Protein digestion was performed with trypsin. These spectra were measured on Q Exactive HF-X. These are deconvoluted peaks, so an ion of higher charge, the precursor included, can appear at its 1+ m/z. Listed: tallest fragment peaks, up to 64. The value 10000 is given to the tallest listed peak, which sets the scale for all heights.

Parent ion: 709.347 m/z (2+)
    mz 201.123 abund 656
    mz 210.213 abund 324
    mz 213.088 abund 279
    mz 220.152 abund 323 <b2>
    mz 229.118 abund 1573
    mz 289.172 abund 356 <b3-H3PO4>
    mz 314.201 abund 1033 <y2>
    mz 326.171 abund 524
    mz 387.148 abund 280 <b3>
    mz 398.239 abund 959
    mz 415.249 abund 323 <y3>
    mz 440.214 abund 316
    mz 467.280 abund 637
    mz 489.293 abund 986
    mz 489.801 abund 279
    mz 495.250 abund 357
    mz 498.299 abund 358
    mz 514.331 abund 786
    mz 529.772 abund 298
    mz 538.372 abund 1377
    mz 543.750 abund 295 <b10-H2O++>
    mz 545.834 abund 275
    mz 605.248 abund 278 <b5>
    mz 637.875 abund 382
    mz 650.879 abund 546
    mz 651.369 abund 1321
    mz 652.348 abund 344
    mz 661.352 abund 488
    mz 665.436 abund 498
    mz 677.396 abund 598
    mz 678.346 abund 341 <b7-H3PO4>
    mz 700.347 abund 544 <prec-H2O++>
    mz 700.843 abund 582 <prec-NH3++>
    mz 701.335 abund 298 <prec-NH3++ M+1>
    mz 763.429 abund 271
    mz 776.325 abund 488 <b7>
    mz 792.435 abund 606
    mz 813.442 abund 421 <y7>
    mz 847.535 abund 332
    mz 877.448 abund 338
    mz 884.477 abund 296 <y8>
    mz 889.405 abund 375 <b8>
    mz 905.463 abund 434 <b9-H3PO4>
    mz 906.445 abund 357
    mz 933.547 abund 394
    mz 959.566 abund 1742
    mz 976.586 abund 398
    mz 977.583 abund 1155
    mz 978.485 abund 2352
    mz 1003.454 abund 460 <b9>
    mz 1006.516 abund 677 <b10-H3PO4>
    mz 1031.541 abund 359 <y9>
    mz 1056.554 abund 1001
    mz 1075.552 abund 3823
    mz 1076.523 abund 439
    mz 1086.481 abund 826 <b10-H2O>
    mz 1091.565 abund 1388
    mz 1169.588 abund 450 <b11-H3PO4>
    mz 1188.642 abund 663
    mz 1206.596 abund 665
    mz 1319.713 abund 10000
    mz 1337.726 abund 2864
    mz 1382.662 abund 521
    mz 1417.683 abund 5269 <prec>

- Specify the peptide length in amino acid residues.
  Peptide length = 12 residues.

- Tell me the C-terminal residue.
  Lysine, symbol K.

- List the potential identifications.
  GR[+6.0201]S[+79.9663]FAGNLNTYK[+4.0251]
Probability correct: 0.99

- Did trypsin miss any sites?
  None.

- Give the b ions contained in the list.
  b2, b3, b5, b7, b8 and b9.